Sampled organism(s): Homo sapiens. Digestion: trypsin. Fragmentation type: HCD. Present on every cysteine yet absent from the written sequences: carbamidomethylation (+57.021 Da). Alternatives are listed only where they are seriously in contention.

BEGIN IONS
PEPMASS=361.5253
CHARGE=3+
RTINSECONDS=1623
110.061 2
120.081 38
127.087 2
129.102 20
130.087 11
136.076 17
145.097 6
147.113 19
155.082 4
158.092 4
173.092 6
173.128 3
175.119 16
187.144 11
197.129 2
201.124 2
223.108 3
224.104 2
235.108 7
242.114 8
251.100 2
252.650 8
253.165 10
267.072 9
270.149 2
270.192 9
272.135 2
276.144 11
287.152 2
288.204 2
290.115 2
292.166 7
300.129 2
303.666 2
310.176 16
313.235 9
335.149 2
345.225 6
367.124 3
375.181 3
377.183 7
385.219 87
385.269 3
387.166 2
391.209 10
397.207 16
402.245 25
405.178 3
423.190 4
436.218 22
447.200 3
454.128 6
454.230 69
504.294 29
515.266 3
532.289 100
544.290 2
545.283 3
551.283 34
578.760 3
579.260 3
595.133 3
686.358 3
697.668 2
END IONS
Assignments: imm(F) at 120.08; b2-NH3++ at 127.09; y1-H2O at 129.10; y1-NH3 at 130.09; imm(Y) at 136.08; y1 at 147.11; int(PG) at 155.08; int(SY-CO) at 223.11; int(PGS-H2O) at 224.10; int(PGS) at 242.11; int(SY) at 251.10; b2-NH3 at 253.17; b2 at 270.19; int(RD) at 272.14; y5++ at 276.14; y2-H2O at 292.17; y2 at 310.18; b3 at 385.22; y3 at 397.21; int(PGSY) at 405.18; y4-H2O at 436.22; y4 at 454.23; a4 at 504.29; b4-NH3 at 515.27; b4 at 532.29; y5 at 551.28; b6 at 686.36
ID: LRDFPGSYK (firm)
Modified residues: none
Error: -1.5 ppm
Matched intensity: 74%
Cleavages seen: 7 of 8
Precursor neutral mass: 1081.554 Da